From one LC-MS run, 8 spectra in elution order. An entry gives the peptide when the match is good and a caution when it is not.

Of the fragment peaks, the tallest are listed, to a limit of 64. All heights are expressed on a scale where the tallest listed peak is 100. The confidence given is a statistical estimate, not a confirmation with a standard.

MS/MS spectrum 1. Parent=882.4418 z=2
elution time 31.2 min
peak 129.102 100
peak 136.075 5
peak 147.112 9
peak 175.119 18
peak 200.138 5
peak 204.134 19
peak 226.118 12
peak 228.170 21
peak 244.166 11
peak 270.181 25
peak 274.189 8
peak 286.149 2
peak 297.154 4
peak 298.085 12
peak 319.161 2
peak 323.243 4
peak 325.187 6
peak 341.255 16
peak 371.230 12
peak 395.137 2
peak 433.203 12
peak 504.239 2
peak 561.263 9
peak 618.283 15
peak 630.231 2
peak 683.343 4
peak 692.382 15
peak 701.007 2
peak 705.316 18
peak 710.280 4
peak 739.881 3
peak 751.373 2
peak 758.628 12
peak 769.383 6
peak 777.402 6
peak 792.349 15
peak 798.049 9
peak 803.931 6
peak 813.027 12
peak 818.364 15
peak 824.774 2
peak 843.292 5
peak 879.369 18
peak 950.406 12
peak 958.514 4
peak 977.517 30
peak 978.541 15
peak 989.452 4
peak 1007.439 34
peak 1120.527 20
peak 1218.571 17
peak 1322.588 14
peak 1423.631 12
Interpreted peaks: 129.102 (y1-H2O); 1007.439 (y12); 228.170 (b2); 1120.527 (y13); 204.134 (y2); 705.316 (y8); 879.369 (y10); 341.255 (b3); 792.349 (y9); 618.283 (y7); 1322.588 (y15); 433.203 (y4); 1423.631 (y16); 950.406 (y11); 561.263 (y6); 147.112 (y1); 323.243 (b3-H2O); 504.239 (y5); 319.161 (y3)
Top candidate: VKLTSDLGASSSGGANN[Deamidated]GK
Confidence: 99%
Other possibilities: n/a
Share of listed intensity explained: 54%

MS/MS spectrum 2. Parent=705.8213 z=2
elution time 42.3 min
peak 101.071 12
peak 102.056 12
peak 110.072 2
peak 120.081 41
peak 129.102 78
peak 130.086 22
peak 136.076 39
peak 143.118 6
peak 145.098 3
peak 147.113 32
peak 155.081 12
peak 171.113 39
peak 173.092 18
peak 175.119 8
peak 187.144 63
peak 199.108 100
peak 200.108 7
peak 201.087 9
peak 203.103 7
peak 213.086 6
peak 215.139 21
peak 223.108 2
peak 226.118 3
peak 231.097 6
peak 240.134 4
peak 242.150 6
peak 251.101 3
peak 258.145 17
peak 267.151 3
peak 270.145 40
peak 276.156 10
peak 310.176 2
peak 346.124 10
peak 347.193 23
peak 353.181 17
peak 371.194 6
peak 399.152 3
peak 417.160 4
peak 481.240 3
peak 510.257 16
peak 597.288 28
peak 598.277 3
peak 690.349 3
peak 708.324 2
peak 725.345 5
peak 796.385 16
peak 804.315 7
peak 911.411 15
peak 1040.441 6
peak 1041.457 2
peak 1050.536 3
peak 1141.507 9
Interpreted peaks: 199.108 (b2); 129.102 (y1-H2O); 270.145 (b3); 171.113 (a2); 136.076 (imm. Y); 147.113 (y1); 597.288 (y5); 347.193 (y3); 130.086 (y1-NH3); 173.092 (int(AT)); 258.145 (y2-H2O); 353.181 (b4-H2O); 796.385 (y7); 510.257 (y4); 911.411 (y8); 101.071 (imm. Q); 102.056 (imm. E); 155.081 (int(AT-H2O)); 346.124 (int(TED)); 276.156 (y2); 1141.507 (y10); 201.087 (int(AE)); 203.103 (int(TE-CO)); 231.097 (int(TE)); 371.194 (b4); 242.150 (a3); 213.086 (int(TE-H2O)); 725.345 (y6); 417.160 (int(ATED)); 145.098 (int(AT-CO)); 251.101 (int(SY)); 708.324 (y6-NH3); 223.108 (int(SY-CO))
Top candidate: [Formyl]-AVATEDAQSYAEK
Confidence: 90%
Other possibilities: n/a
Share of listed intensity explained: 77%; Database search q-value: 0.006

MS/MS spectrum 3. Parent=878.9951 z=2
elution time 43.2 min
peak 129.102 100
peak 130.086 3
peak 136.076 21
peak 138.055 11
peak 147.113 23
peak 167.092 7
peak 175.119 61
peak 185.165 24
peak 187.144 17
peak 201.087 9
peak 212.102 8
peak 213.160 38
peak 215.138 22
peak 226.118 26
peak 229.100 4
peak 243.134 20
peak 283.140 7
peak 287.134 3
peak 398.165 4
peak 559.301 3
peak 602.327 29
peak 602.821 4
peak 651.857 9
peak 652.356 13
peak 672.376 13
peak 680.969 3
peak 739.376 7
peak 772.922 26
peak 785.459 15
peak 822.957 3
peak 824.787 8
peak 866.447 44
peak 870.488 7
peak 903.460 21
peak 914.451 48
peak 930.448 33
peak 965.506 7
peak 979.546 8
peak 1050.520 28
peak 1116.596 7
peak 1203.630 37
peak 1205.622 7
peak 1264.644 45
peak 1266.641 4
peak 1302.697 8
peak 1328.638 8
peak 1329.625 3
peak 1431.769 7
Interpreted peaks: 175.119 (y1); 213.160 (b2); 1203.630 (y10); 602.327 (y10²⁺); 772.922 (y13²⁺); 185.165 (a2); 785.459 (y7); 672.376 (y6); 652.356 (y11²⁺ 13C); 651.857 (y11²⁺); 979.546 (y8); 1302.697 (y11); 1431.769 (y12); 1116.596 (y9); 870.488 (precursor-NH3²⁺)
Top candidate: LVLEVSHH[Carbamidomethyl]LGQNVVR
Confidence: 75%
Other possibilities: n/a

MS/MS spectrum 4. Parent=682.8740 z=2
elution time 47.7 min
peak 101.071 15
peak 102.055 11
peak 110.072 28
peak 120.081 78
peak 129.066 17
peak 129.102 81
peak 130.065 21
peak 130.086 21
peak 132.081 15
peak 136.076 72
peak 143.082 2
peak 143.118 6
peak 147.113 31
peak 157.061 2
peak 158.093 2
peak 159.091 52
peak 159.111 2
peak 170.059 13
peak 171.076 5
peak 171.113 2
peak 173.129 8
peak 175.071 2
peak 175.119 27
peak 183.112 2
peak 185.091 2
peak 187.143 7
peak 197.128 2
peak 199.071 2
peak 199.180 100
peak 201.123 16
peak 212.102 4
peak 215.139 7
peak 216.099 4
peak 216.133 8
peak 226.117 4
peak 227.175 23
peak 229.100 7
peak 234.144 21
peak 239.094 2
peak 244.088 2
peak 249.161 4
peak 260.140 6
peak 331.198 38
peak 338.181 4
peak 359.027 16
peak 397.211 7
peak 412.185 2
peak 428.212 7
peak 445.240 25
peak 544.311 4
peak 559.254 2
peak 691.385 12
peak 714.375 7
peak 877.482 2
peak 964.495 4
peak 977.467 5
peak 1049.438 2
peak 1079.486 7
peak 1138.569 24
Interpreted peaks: 199.180 (a2); 129.102 (y1-H2O); 120.081 (imm. F); 331.198 (y3); 147.113 (y1); 445.240 (y4); 1138.569 (y11); 227.175 (b2); 234.144 (y2); 130.086 (y1-NH3); 201.123 (int(IS)); 691.385 (y6); 216.133 (y2-H2O); 173.129 (int(IS-CO)); 428.212 (y4-NH3); 212.102 (int(NP)); 544.311 (y5); 964.495 (y9); 185.091 (int(PS)); 183.112 (int(IS-H2O)); 157.061 (int(SS-H2O)); 877.482 (y8); 175.071 (int(SS))
Top candidate: LISSSSVFVNPSK
Confidence: 99%
Other possibilities: n/a
Share of listed intensity explained: 57%; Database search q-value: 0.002; Protein's organism: Arabidopsis thaliana

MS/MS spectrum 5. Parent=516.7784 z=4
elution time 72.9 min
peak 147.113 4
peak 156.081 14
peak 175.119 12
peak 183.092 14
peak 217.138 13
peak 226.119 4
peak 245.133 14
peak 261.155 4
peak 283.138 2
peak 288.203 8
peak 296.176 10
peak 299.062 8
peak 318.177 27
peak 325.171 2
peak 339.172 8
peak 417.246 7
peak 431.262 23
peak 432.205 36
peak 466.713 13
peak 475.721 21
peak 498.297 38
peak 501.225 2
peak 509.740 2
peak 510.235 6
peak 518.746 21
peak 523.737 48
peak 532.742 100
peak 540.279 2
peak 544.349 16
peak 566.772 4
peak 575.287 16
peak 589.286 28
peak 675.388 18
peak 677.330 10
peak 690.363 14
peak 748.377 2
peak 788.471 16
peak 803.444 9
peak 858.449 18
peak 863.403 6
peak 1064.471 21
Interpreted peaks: 532.742 (b9²⁺); 523.737 (b9-H2O²⁺); 432.205 (b7²⁺); 589.286 (b10²⁺); 318.177 (y3); 431.262 (y4); 475.721 (b8²⁺); 1064.471 (b9); 675.388 (y6); 544.349 (y5); 788.471 (y7); 245.133 (int(IM)); 217.138 (int(IM-CO)); 466.713 (b8-H2O²⁺); 339.172 (b5²⁺); 863.403 (b7); 147.113 (y1); 261.155 (y2); 540.279 (b4); 748.377 (b6)
Top candidate: [Delta:H(2)C(2)]-ELRDHADSNIVIMLIGNK
Confidence: 80%
Other possibilities: n/a

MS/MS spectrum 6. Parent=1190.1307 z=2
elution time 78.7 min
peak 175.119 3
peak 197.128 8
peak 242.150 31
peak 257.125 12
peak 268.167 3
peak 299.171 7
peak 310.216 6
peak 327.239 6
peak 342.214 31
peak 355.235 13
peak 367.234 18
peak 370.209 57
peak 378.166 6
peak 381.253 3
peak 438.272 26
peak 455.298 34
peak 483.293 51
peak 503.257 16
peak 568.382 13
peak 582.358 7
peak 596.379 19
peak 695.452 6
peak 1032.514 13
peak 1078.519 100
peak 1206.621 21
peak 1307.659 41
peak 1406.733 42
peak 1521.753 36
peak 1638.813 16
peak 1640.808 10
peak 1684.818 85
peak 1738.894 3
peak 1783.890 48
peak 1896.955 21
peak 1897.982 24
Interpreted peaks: 1078.519 (y9); 1684.818 (y14); 370.209 (b5); 483.293 (b6); 1783.890 (y15); 1406.733 (y12); 1307.659 (y11); 1521.753 (y13); 455.298 (a6); 242.150 (b3); 342.214 (a5); 1896.955 (y16); 1206.621 (y10); 596.379 (b7); 503.257 (y4); 355.235 (int(LGAL)); 568.382 (a7); 299.171 (b4); 378.166 (int(VYD)); 695.452 (b8); 175.119 (y1)
Top candidate: GALGALLVYDVTKPTTFENVS[Formyl]R
Confidence: 85%
Other possibilities: n/a
Share of listed intensity explained: 81%; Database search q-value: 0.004

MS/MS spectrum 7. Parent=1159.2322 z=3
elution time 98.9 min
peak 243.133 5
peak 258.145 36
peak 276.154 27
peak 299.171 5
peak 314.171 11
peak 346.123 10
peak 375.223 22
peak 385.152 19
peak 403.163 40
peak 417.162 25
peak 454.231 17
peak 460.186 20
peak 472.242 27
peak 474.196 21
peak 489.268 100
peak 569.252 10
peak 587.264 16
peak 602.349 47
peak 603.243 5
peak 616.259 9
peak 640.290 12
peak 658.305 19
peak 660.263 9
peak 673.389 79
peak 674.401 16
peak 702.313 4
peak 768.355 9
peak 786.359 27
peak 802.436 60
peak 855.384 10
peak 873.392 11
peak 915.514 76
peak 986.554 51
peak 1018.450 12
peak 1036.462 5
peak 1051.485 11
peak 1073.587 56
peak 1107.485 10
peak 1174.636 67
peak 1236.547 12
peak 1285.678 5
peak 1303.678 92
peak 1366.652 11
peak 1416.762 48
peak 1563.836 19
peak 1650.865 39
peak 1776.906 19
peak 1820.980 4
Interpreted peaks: 658.305 (b6); 587.264 (b5); 1018.450 (b10); 640.290 (b6-H2O); 569.252 (b5-H2O); 243.133 (b2)
Top candidate: IEENTAAM[Oxidation]AAADDWVLTSPPAGSRHASTAFQNK picked at isotope +2
Confidence: 50%
Other possibilities: IEENTAAM[Oxidation]AAADDWVLTSPPAGSRHASTAFQN[Deamidated]K picked at isotope +1, probability 5%
The extra dalton could be deamidation or an isotope peak.

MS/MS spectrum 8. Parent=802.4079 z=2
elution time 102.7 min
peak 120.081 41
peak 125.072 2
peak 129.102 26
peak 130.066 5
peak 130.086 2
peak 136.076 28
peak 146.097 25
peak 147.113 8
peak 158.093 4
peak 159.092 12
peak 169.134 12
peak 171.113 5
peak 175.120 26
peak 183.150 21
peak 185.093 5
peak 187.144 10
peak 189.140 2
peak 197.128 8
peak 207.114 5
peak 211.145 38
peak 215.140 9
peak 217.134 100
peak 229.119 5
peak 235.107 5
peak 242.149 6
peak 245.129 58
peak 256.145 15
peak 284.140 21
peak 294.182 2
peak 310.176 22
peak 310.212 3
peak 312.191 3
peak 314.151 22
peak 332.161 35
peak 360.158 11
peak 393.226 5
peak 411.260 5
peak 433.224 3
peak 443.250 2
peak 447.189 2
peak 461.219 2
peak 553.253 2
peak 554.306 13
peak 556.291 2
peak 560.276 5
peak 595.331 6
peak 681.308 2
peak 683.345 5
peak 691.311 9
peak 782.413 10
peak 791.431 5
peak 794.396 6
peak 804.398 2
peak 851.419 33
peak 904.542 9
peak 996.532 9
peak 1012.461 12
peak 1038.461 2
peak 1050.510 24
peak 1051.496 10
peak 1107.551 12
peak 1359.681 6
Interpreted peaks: 217.134 (a2); 245.129 (b2); 120.081 (imm. F); 332.161 (b3); 136.076 (imm. Y); 129.102 (y1-H2O); 146.097 (a1); 1050.510 (b9); 314.151 (b3-H2O); 310.176 (y2); 554.306 (y4); 360.158 (int(VEM)); 187.144 (int(TI-CO)); 782.413 (y6); 691.311 (b6-H2O); 996.532 (y8); 215.140 (int(TI)); 197.128 (int(TI-H2O)); 147.113 (y1); 1359.681 (y11); 683.345 (y5); 207.114 (int(SF-CO)); 235.107 (int(SF)); 229.119 (int(VE)); 130.086 (y1-NH3); 461.219 (b4-H2O); 804.398 (b7-H2O); 443.250 (int(ETIV))
Top candidate: [Delta:H(2)C(2)]-FASFETIVEMIYK
Confidence: 85%
Other possibilities: n/a
Share of listed intensity explained: 62%; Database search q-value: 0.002; Protein's organism: Arabidopsis thaliana

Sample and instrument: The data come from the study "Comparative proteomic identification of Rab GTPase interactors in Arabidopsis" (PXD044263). Sample species: Arabidopsis thaliana. The digesting enzyme was trypsin. Acquisition was done on Q Exactive.